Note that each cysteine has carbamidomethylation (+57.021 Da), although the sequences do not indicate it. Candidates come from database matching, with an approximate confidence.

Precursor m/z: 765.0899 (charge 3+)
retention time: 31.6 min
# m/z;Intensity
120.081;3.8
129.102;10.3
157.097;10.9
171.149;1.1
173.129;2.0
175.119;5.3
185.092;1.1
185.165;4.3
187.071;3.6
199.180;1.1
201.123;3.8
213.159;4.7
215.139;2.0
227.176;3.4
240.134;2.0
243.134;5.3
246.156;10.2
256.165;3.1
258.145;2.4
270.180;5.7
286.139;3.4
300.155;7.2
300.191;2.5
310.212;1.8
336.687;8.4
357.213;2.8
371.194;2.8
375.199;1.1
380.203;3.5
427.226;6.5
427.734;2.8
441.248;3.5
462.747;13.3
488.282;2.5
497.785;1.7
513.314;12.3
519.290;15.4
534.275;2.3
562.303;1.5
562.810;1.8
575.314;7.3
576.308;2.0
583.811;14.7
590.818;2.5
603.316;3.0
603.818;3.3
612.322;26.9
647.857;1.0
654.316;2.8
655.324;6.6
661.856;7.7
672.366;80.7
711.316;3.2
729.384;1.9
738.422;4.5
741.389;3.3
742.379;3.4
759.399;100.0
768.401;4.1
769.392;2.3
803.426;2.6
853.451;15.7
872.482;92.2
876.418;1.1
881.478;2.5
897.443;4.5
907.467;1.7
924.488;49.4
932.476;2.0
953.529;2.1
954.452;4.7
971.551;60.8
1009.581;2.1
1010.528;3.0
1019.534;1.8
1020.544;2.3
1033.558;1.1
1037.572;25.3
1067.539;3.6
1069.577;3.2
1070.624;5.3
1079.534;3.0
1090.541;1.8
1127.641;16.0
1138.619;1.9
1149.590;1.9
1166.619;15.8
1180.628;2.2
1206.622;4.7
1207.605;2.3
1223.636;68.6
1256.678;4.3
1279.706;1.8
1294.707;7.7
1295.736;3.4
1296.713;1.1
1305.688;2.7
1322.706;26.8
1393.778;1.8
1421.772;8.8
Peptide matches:
1. [+43.0058]-LLSRPQDALEGVVLSPSLEAR	almost certain, 99%
Calculated monoisotopic mass: 2292.2438 Da
Mass error: +1.8 ppm
From protein: ATPase family AAA domain-containing protein 3A (ATAD3A, Q9NVI7)
Location: 307-327
Residues whose order the peaks leave open: P5-Q6
Fragment matches: y7 = 759.399 | y8 = 872.482 | y6 = 672.366 | b11 = 1223.636 | y9 = 971.551 | b8 = 924.488 | b11++ = 612.322 | b12 = 1322.706 | b9 = 1037.572 | y11 = 1127.641 | b10 = 1166.619 | b7 = 853.451 | b9++ = 519.290 | b10++ = 583.811 | b8++ = 462.747 | b4 = 513.314 | b1 = 157.097 | a1 = 129.102 | y2 = 246.156 | b13 = 1421.772 | y6++ = 336.687 | a12 = 1294.707 | b12++ = 661.856 | y5 = 575.314 | internal DAL = 300.155 | b7++ = 427.226 | b2 = 270.180 | y10 = 1070.624 | y1 = 175.119 | internal LE = 243.134 | internal VL = 213.159 | b6 = 738.422 | internal VL-CO = 185.165 | y12 = 1256.678 | internal LS = 201.123 | internal DA = 187.071 | y7++ = 380.203 | internal EGV = 286.139 | y7-NH3 = 742.379 | b11-H2O++ M+1 = 603.818 | y7-H2O = 741.389 | internal GVV = 256.165 | b11-H2O++ = 603.316 | b3 = 357.213 | y7-H2O++ = 371.194 | b12-NH3 = 1305.688 | y4 = 488.282 | internal VLS = 300.191 | b9-NH3 = 1020.544 | a9 = 1009.581 | internal LS-CO = 173.129 | internal LE-CO = 215.139 | a10 = 1138.619 | b10-NH3 = 1149.590 | a13 = 1393.778 | b8-NH3 = 907.467 | y3 = 375.199 | internal SP = 185.092

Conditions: The analysed material came from Homo sapiens. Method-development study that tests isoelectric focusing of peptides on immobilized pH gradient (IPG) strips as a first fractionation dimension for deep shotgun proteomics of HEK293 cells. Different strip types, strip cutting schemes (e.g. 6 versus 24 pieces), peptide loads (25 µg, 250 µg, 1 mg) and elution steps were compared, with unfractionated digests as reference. Sample details: run type: fraction series; strain: HEK293; material: cells; fraction: 05. Proteolysis: trypsin. Spectra were acquired by HCD fragmentation.